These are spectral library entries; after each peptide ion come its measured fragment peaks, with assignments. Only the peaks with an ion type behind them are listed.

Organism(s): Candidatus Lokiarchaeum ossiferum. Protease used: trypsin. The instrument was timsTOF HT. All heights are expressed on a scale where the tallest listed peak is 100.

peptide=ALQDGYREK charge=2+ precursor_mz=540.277
[428.214,6] [b(4)];
[432.259,1] [y(3)];
[439.218,8] [y(7)-H2O^2];
[439.705,62] [y(7)-NH3^2];
[448.214,11] [y(7)^2];
[504.760,2] [y(8)^2];
[595.322,12] [y(4)];
[634.336,7] [y(5)-H2O];
[635.314,2] [y(5)-NH3];
[652.343,43] [y(5)];
[767.372,72] [y(6)];
[877.426,15] [y(7)-H2O];
[878.404,60] [y(7)-NH3];
[895.426,100] [y(7)];
[916.427,3] [b(8)-NH3];
[1008.515,7] [y(8)]
How sure: 99%

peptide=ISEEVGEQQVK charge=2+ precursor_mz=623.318
[312.155,24] [b(3)-H2O];
[458.740,34] [y(8)^2];
[459.203,31] [b(4)];
[502.299,16] [y(4)];
[523.260,14] [y(9)^2];
[540.262,16] [b(5)-H2O];
[558.277,19] [b(5)];
[688.368,58] [y(6)];
[787.429,100] [y(7)];
[916.477,29] [y(8)];
[1045.510,46] [y(9)];
[1115.539,16] [y(10)-NH3];
[1132.555,61] [y(10)]
How sure: 99%

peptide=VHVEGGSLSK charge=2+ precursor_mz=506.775
[209.137,9] [a(2)];
[234.144,1] [y(2)];
[237.133,13] [b(2)];
[331.123,2] [internal EGGS];
[336.201,17] [b(3)];
[347.225,2] [y(3)];
[366.178,1] [internal HVE];
[380.193,1] [y(8)-NH3^2];
[448.237,2] [y(9)-H2O^2];
[457.241,86] [y(9)^2];
[465.246,3] [b(4)];
[491.281,4] [y(5)];
[497.769,8] [p-H2O^2];
[498.262,4] [p-NH3^2];
[522.272,2] [b(5)];
[530.291,5] [y(6)-H2O];
[548.303,23] [y(6)];
[551.291,1] [a(6)];
[579.292,6] [b(6)];
[638.323,3] [a(7)];
[648.313,9] [b(7)-H2O];
[659.333,10] [y(7)-H2O];
[666.317,11] [b(7)];
[677.347,44] [y(7)];
[751.410,3] [a(8)];
[758.407,7] [y(8)-H2O];
[761.395,7] [b(8)-H2O];
[776.413,100] [y(8)];
[779.406,6] [b(8)];
[848.426,2] [b(9)-H2O];
[866.444,3] [b(9)];
[913.474,5] [y(9)]
How sure: 99%